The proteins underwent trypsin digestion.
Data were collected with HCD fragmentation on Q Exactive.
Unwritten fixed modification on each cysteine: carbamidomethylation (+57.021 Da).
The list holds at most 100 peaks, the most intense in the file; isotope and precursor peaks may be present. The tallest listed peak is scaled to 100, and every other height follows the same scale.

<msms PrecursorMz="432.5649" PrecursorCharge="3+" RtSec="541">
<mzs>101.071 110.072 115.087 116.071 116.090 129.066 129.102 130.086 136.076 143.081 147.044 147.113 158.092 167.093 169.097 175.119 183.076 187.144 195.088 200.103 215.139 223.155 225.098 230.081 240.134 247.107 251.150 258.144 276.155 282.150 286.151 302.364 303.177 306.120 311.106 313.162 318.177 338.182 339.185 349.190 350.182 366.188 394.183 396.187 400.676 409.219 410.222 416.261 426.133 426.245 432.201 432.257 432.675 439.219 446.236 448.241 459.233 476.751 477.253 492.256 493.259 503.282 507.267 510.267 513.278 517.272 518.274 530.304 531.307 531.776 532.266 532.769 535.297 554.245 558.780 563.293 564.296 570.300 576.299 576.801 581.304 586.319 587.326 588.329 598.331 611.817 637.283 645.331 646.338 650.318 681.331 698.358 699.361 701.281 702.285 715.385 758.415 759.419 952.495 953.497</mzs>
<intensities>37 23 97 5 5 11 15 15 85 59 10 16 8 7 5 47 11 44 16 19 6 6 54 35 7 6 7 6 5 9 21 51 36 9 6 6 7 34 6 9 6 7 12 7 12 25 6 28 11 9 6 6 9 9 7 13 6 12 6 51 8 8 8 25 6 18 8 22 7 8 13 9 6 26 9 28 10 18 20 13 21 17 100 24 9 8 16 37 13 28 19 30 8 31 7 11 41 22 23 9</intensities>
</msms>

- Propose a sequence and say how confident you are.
  SHIATAQGNIQR - very high

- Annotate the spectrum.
  175.119: y1 | 303.177: y2 | 416.261: y3 | 530.304: y4 | 587.326: y5 | 715.385: y6 | 225.098: b2 | 338.182: b3 | 409.219: b4 | 510.267: b5 | 581.304: b6 | 158.092: y1-NH3 | 286.151: y2-NH3 | 513.278: y4-NH3 | 570.300: y5-NH3 | 698.358: y6-NH3 | 492.256: b5-H2O | 563.293: b6-H2O | 282.150: b6-H2O²⁺ | 101.071: Q immonium | 110.072: H immonium | 339.185: b3 iso1 | 410.222: b4 iso1 | 493.259: b5-H2O iso1 | 531.307: y4 iso1 | 564.296: b6-H2O iso1 | 588.329: y5 iso1 | 699.361: y6-NH3 iso1